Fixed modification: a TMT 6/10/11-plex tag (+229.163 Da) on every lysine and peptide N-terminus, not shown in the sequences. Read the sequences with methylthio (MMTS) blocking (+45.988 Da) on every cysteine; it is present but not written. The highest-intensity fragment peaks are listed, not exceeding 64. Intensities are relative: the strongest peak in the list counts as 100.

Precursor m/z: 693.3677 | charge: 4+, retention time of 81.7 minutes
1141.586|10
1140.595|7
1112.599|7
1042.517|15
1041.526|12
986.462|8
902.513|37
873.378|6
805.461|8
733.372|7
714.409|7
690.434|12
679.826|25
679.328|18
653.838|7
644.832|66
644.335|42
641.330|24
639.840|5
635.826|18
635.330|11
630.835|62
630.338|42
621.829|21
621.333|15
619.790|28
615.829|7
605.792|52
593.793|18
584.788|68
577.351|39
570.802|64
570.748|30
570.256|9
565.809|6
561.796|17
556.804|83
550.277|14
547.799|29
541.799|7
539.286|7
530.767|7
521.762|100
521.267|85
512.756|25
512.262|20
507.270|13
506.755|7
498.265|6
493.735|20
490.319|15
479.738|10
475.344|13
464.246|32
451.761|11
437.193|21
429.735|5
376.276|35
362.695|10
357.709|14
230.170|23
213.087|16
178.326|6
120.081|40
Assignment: EHLDCLLSLLQAGAEPDISNK
Confidence: 99%
Mods: only the fixed ones | Precursor error: -1.1 ppm | Intensity explained: 25% | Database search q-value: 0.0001 | Protein match: Ankyrin repeat and SOCS box protein 2 (Asb2, Q8K0L0) | Measured neutral mass: 2769.442 Da
Fragment matches: [(230.170, "whole tag"), (362.695, "b(4)^2"), (376.276, "y(1)"), (437.193, "b(5)^2"), (451.761, "y(6)^2"), (490.319, "y(2)"), (493.735, "b(6)^2"), (550.277, "b(7)^2"), (577.351, "y(3)"), (584.788, "b(8)-H2O^2"), (593.793, "b(8)^2"), (615.829, "y(10)^2"), (641.330, "b(9)-H2O^2"), (690.434, "y(4)"), (805.461, "y(5)"), (873.378, "b(5)"), (902.513, "y(6)"), (986.462, "b(6)")]

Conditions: The sample was taken from Mus musculus. Experimental condition: strain: C57BL/6J; material: quadriceps muscle; extract: TiO2 phosphopeptide enrichment (acetyl-lysine flow-through); sex: male; mixed groups: young, aged, aged + Corylin, pooled reference. Digestion enzyme: trypsin. The instrument in this experiment was Orbitrap Fusion Lumos.